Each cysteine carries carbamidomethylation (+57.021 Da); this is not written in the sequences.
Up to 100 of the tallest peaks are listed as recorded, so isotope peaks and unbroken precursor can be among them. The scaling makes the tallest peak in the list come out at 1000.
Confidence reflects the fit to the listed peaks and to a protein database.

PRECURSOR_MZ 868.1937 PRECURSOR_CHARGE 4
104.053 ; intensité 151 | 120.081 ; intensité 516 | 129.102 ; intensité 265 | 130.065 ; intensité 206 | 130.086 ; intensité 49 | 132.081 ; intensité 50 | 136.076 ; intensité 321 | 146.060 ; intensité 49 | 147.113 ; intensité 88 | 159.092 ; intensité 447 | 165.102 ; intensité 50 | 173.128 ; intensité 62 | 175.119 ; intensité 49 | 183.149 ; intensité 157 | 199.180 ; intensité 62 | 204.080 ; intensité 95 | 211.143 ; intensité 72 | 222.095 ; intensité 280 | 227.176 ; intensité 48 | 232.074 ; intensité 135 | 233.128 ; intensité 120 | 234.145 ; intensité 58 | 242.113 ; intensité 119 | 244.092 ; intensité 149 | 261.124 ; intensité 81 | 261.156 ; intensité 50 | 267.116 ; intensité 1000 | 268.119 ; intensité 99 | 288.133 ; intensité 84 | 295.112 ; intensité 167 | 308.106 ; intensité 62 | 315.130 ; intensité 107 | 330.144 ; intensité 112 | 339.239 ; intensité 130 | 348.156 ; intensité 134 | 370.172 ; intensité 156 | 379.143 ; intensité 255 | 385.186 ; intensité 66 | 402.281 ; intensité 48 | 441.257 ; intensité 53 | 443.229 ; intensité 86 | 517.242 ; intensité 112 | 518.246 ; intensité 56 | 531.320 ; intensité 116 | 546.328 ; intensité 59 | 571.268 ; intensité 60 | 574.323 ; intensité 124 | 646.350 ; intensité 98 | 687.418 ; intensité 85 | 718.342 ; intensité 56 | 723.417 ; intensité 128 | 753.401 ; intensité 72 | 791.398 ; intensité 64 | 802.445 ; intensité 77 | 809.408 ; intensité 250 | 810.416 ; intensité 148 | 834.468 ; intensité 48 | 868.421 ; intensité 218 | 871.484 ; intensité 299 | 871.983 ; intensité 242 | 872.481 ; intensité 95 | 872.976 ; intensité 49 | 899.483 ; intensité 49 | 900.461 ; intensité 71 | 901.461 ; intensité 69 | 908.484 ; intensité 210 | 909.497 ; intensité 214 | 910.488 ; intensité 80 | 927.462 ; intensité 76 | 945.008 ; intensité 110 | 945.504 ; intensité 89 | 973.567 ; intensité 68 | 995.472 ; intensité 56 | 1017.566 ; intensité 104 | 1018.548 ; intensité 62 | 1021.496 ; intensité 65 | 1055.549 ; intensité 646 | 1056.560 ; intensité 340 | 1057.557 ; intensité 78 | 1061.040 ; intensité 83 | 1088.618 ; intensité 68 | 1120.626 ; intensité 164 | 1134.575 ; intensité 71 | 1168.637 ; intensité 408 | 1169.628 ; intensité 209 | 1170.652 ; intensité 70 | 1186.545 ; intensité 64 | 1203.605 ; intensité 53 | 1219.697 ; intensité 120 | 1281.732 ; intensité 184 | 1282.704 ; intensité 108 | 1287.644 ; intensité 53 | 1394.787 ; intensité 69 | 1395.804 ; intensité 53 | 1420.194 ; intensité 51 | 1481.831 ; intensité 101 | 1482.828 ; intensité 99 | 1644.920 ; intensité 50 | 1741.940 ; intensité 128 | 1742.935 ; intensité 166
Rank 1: MYPLKPTWWFCAFPYSLLIFVYDEVRK
Confidence: 99%
Modifications: only the fixed ones | Elemental formula: C172H241N35O38S2 | Calculated monoisotopic mass: 3468.7443 Da | Cleavages seen: 16 of 26 | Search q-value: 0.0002 | Measured neutral mass: 3468.746 Da
Marked peaks: immonium M 104.05, immonium F 120.08, y1-H2O 129.10, y1-NH3 130.09, immonium Y 136.08, y1 147.11, immonium W 159.09, internal PL-CO 183.15, internal LL-CO 199.18, internal CA-CO 204.08, internal PL 211.14, internal LL 227.18, internal CA 232.07, internal YP-CO 233.13, internal YP 261.12, a2 267.12, a2 iso1 268.12, internal TW 288.13, b2 295.11, internal FC 308.11, internal PYS-H2O 330.14, internal PLK 339.24, internal PYS 348.16, internal FCA 379.14, internal PTW 385.19, y3 402.28, y4 531.32, internal PTWW 571.27, internal PYSLL 574.32, y5 646.35, internal PLKPTW 723.42, y6-H2O 791.40, y6 809.41, y6 iso1 810.42, y14++ 871.48, y14++ iso1 871.98, y14++ iso2 872.48, y14++ iso3 872.98, y7 908.48, y15++ 945.01, y15++ iso1 945.50, y8 1055.55, y8 iso1 1056.56, y8 iso2 1057.56, y9 1168.64, b9 1203.61, y10 1281.73, y11 1394.79, y12 1481.83, y12 iso1 1482.83, y13 1644.92, y14 1741.94, y14 iso1 1742.94

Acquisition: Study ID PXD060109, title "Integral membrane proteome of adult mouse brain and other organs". organism=Mus musculus. Recorded for this sample: genotype: wild type; material: intestine; extract: integral membrane fraction (carbonate-extracted); time: adult. Digestion: trypsin.